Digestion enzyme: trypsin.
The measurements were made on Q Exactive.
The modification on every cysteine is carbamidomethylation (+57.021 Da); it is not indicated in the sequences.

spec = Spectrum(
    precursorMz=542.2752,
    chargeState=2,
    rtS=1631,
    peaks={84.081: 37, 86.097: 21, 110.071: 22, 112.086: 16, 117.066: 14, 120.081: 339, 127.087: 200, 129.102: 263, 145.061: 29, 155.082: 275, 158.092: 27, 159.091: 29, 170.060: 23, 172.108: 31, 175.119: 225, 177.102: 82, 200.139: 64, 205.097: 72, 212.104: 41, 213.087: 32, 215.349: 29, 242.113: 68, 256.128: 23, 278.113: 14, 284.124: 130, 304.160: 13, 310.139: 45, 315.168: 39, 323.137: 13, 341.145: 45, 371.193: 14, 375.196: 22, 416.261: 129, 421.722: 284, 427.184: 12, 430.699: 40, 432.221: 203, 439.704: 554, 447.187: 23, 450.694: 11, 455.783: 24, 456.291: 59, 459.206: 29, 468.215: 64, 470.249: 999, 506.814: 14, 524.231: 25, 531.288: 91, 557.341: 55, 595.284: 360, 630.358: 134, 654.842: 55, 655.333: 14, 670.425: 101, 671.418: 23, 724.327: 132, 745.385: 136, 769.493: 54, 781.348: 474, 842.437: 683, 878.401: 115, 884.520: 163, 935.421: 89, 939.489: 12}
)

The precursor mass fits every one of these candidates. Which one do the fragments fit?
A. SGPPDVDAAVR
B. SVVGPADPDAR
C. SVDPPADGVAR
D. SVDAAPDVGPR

Choice A (SGPPDVDAAVR).

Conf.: almost certain, 99%
Fragment ions: 175.119 is y1, 416.261 is y4, 531.288 is y5, 630.358 is y6, 745.385 is y7, 842.437 is y8, 421.722 is y8(2+), 939.489 is y9, 470.249 is y9(2+), 145.061 is b2, 242.113 is b3, 158.092 is y1-NH3, 117.066 is a2, 310.139 is PPD internal, 427.184 is PDVD internal, 524.231 is PPDVD internal, 112.086 is imm R-NH3
Another precursor seems to contribute: FGPGEYGAER, 2+, precursor 541.75. Ions: 205.097 is b2, 304.160 is y2, 375.196 is y3, 432.221 is y4, 595.284 is y5, 724.327 is y6, 781.348 is y7, 878.401 is y8, 935.421 is y9